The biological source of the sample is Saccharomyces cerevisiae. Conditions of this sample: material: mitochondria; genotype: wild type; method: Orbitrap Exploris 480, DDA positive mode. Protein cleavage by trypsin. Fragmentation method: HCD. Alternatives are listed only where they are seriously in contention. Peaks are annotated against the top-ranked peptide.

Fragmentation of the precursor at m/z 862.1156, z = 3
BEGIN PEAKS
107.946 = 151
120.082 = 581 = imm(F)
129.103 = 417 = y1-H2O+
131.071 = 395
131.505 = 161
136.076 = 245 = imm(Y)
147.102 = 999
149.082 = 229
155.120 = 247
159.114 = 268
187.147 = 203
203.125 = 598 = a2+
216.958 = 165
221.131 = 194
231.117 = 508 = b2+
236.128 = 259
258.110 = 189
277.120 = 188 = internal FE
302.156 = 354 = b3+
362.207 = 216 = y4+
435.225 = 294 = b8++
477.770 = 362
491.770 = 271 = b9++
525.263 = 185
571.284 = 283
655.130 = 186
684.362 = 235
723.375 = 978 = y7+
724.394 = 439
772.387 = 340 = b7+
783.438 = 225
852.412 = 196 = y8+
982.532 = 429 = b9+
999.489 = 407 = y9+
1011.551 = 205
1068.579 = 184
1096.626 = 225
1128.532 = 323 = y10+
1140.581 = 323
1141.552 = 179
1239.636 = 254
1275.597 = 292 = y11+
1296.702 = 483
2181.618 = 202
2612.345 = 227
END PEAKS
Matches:
#1 VMAMKPNPIILTFEFEPTYTGGK - very high
Mods: none
Explained intensity: 46%
Bond coverage: 11 of 22
From protein: Octanoyltransferase, mitochondrial (LIP2, Q06005)
Residues: 105-127
Taxon: Saccharomyces cerevisiae